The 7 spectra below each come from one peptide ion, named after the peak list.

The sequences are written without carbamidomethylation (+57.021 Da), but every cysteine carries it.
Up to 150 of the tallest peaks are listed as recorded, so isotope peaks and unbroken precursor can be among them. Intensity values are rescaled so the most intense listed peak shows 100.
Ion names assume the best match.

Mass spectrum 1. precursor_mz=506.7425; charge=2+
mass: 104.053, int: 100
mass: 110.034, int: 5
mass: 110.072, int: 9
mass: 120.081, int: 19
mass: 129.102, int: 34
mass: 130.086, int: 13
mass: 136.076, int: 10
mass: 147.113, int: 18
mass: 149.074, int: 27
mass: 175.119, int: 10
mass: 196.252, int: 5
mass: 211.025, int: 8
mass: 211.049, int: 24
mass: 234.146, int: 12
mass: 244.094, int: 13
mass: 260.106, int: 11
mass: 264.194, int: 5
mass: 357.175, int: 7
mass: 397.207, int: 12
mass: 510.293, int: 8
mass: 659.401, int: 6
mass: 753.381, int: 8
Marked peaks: 147.113 = y1+; 234.146 = y2+; 397.207 = y3+; 510.293 = y4+; 753.381 = y6+; 260.106 = b2+; 129.102 = y1-H2O+; 130.086 = y1-NH3+; 244.094 = NE internal; 357.175 = NEI internal; 104.053 = Imm-M; 136.076 = Imm-Y
Putative peptide: MQNEIYSK
Probability correct: 0.99
Also possible: none in contention
Modifications: none | Molecular formula: C43H69N11O15S | Monoisotopic mass: 1011.4695 Da | Share of listed intensity explained: 68% | From protein: Cbb3-type cytochrome c oxidase subunit (ccoP, Q0K9A9) | Organism: Cupriavidus necator

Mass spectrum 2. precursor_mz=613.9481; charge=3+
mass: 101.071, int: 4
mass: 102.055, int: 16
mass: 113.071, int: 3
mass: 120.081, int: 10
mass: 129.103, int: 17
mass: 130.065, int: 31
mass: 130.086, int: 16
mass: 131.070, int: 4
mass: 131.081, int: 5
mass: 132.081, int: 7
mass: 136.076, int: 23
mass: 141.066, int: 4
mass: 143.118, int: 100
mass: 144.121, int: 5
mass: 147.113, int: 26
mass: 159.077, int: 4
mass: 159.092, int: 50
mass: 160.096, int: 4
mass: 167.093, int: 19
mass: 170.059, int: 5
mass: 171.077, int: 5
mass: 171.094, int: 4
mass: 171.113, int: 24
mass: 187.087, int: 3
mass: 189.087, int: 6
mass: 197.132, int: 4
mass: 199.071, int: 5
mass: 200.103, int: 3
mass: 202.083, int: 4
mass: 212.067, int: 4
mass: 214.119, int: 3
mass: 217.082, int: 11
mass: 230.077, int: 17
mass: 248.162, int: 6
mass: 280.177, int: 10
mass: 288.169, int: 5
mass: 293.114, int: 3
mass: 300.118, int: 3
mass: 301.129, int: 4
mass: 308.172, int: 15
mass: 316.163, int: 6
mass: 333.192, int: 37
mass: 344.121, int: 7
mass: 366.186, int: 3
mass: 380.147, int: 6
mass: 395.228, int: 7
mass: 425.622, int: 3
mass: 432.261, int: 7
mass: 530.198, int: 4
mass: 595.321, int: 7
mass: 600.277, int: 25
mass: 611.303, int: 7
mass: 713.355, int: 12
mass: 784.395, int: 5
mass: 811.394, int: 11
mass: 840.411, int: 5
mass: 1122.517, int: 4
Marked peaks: 147.113 = y1+; 333.192 = y2+; 432.261 = y3+; 595.321 = y4+; 811.394 = y6+; 171.113 = b2+; 129.103 = y1-H2O+; 130.086 = y1-NH3+; 316.163 = y2-NH3+; 1122.517 = y10-H2O+; 143.118 = a2+; 131.081 = GT-CO internal; 141.066 = GT-H2O internal; 159.077 = GT internal; 171.077 = TS-H2O internal; 189.087 = TS internal; 199.071 = SE-H2O internal; 202.083 = ND-CO internal; 214.119 = VN internal; 217.082 = SE internal; 230.077 = ND internal; 293.114 = EY internal; 301.129 = NW internal; 344.121 = NDN internal; 380.147 = SEY internal; 530.198 = NDNW internal; 102.055 = Imm-E; 136.076 = Imm-Y; 159.092 = Imm-W; 144.121 = a2+ M+1; 160.096 = Imm-W M+1
Putative peptide: AVNDNWGNGTSEYVWK
Probability correct: 0.90
Also possible: none in contention
Modifications: none | Molecular formula: C82H114N22O27 | Monoisotopic mass: 1838.8224 Da | Share of listed intensity explained: 68% | From protein: OmpA family protein (H16_A0788, Q0KDI6) | Organism: Cupriavidus necator

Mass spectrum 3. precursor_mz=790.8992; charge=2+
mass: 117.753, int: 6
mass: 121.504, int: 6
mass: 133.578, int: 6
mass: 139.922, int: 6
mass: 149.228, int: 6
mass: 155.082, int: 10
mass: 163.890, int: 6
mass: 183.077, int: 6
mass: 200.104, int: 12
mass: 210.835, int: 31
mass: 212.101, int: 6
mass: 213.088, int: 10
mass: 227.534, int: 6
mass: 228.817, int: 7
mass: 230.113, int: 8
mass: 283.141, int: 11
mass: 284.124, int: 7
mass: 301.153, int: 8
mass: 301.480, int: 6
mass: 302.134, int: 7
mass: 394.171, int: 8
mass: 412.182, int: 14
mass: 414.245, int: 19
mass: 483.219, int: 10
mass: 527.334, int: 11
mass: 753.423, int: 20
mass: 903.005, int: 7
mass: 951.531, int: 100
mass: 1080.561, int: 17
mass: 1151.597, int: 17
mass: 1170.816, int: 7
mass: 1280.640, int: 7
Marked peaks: 414.245 = y4+; 527.334 = y5+; 753.423 = y7+; 951.531 = y9+; 1080.561 = y10+; 1151.597 = y11+; 1280.640 = y12+; 200.104 = b3+; 301.153 = b4+; 283.141 = b4-H2O+; 412.182 = b5-H2O+; 483.219 = b6-H2O+; 212.101 = GAT-H2O internal; 230.113 = GAT internal; 284.124 = ATE-H2O internal; 302.134 = ATE internal
Putative peptide: AGATEAEPTPELPARA
Probability correct: 0.99
Also possible: none in contention
Modifications: none | Molecular formula: C67H109N19O25 | Monoisotopic mass: 1579.7842 Da | Share of listed intensity explained: 67% | From protein: Ferric uptake regulation protein (fur, Q0K502) | Organism: Cupriavidus necator

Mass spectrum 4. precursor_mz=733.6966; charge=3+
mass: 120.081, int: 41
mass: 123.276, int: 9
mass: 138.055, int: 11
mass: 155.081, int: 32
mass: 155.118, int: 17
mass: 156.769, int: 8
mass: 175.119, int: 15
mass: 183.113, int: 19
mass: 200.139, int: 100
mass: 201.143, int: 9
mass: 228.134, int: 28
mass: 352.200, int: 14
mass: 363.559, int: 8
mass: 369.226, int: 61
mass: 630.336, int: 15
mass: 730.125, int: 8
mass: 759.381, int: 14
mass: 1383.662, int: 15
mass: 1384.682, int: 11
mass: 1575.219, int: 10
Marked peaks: 175.119 = y1+; 369.226 = y3+; 630.336 = y5+; 759.381 = y6+; 228.134 = b2+; 352.200 = y3-NH3+; 200.139 = a2+; 155.081 = PG internal; 120.081 = Imm-F; 201.143 = a2+ M+1
Putative peptide: NIADALAM(+15.99)PGIEDIEFNPPR
Probability correct: 0.90
Also possible: none in contention
Modifications: oxidation on M8 | Molecular formula: C96H151N25O32S | Monoisotopic mass: 2198.0678 Da | Share of listed intensity explained: 74% | From protein: Antitoxin (stbD, Q0K6C0) | Organism: Cupriavidus necator

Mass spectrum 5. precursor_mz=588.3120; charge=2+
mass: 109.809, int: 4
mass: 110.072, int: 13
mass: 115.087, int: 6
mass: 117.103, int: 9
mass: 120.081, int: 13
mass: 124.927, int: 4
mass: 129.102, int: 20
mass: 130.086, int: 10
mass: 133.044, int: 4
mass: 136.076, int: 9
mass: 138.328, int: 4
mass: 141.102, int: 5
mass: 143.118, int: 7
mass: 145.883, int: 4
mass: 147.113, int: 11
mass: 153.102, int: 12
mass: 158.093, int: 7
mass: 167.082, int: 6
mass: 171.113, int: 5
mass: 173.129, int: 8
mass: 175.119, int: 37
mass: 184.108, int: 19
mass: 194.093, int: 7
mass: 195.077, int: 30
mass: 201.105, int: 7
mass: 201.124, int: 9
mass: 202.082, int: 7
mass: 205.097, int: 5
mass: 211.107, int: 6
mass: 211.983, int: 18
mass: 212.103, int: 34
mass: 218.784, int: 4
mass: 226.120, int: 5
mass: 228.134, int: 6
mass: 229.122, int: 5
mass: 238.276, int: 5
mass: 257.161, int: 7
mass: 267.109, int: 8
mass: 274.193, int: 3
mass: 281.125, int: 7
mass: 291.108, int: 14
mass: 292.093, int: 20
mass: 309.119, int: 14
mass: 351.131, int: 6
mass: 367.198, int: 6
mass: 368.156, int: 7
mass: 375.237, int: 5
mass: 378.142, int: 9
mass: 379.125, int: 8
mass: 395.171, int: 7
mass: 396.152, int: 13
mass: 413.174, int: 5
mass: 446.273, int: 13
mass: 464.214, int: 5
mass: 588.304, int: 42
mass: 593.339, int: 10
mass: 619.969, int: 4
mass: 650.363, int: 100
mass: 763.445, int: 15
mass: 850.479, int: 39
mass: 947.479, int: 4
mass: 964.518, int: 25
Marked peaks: 175.119 = y1+; 375.237 = y3+; 446.273 = y4+; 593.339 = y5+; 650.363 = y6+; 763.445 = y7+; 850.479 = y8+; 964.518 = y9+; 212.103 = b2+; 413.174 = b4+; 158.093 = y1-NH3+; 257.161 = y2-NH3+; 194.093 = b2-H2O+; 195.077 = b2-NH3+; 309.119 = b3-NH3+; 395.171 = b4-H2O+; 396.152 = b4-NH3+; 184.108 = a2+; 143.118 = IG-CO internal; 171.113 = IG internal; 173.129 = SI-CO internal; 201.124 = SI internal; 202.082 = NS internal; 205.097 = GF internal; 120.081 = Imm-F
Putative peptide: NPNSIGFATVR
Probability correct: 0.99
Also possible: none in contention
Modifications: none | Molecular formula: C51H82N16O16 | Monoisotopic mass: 1174.6095 Da | Share of listed intensity explained: 58% | From protein: 4-hydroxy-tetrahydrodipicolinate reductase (dapB, Q0K705) | Organism: Cupriavidus necator

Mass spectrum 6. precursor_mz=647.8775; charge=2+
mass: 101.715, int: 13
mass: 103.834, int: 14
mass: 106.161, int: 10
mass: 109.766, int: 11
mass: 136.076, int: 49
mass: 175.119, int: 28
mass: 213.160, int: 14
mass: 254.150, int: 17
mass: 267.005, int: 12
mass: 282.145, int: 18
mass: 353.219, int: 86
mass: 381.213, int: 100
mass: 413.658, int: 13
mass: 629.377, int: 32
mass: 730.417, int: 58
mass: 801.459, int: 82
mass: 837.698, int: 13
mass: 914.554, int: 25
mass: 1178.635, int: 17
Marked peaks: 175.119 = y1+; 629.377 = y7+; 730.417 = y8+; 801.459 = y9+; 914.554 = y10+; 282.145 = b3+; 381.213 = b4+; 254.150 = a3+; 353.219 = a4+; 213.160 = IV internal
Putative peptide: (-17.03)-QGIVLATGGGAVLR
Probability correct: 0.90
Also possible: none in contention
Modifications: cyclisation to pyroglutamate on the N-terminus | Molecular formula: C57H99N17O17 | Monoisotopic mass: 1293.7405 Da | Share of listed intensity explained: 75% | From protein: Shikimate kinase (aroL, Q0K668) | Organism: Cupriavidus necator

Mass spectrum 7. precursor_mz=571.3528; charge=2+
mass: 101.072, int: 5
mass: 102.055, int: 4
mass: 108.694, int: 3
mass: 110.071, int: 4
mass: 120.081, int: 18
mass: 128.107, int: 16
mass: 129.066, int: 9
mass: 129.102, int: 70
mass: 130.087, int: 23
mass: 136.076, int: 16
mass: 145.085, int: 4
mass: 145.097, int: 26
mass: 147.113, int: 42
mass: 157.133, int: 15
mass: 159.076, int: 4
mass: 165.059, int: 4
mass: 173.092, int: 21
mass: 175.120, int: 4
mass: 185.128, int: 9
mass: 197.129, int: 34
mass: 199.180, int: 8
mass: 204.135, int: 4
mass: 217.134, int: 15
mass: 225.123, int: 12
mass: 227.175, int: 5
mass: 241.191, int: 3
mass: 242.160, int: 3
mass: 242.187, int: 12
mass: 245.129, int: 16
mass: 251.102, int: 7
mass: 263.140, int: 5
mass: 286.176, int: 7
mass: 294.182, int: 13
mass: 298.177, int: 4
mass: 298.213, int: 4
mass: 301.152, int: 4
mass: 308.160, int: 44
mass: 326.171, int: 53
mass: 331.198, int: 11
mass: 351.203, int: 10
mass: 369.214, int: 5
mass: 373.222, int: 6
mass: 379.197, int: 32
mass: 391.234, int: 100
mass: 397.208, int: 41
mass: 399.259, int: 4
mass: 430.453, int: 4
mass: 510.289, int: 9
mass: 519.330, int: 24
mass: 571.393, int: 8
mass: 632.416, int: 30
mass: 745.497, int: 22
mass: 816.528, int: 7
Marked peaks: 147.113 = y1+; 294.182 = y2+; 391.234 = y3+; 519.330 = y4+; 632.416 = y5+; 745.497 = y6+; 816.528 = y7+; 225.123 = b2+; 326.171 = b3+; 397.208 = b4+; 510.289 = b5+; 129.102 = y1-H2O+; 130.087 = y1-NH3+; 373.222 = y3-H2O+; 308.160 = b3-H2O+; 379.197 = b4-H2O+; 197.129 = a2+; 298.177 = a3+; 369.214 = a4+; 145.097 = TA-CO internal; 157.133 = AI-CO internal; 173.092 = TA internal; 185.128 = AI internal; 199.180 = II-CO internal; 217.134 = PF-CO internal; 227.175 = II internal; 242.187 = IK internal; 245.129 = PF internal; 286.176 = ITA internal; 298.213 = AII internal; 399.259 = ITAI internal; 101.072 = Imm-Q; 120.081 = Imm-F
Putative peptide: (-17.03)-QITAIIKPFK
Probability correct: 0.99
Also possible: none in contention
Modifications: cyclisation to pyroglutamate on the N-terminus | Molecular formula: C56H92N12O13 | Monoisotopic mass: 1140.6907 Da | Share of listed intensity explained: 85% | From protein: Nitrogen regulatory protein PII (glnK, Q0KDM3) | Organism: Cupriavidus necator

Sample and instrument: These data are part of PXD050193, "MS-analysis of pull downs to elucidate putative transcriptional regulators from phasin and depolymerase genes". The specimen is from Cupriavidus necator H16. Biotinylated promoter DNA on streptavidin magnetic beads pulled down proteins from French-press lysates. Eluates were separated by SDS-PAGE, then in-gel reduced, alkylated and trypsin-digested, and desalted on C18 StageTips. Analysis used a 50 cm C18 nanoLC column on a Q Exactive HF, DDA top10 HCD. Protein cleavage by trypsin. The peptides were measured on Q Exactive HF. These are deconvoluted peaks, so an ion of higher charge, the precursor included, can appear at its 1+ m/z.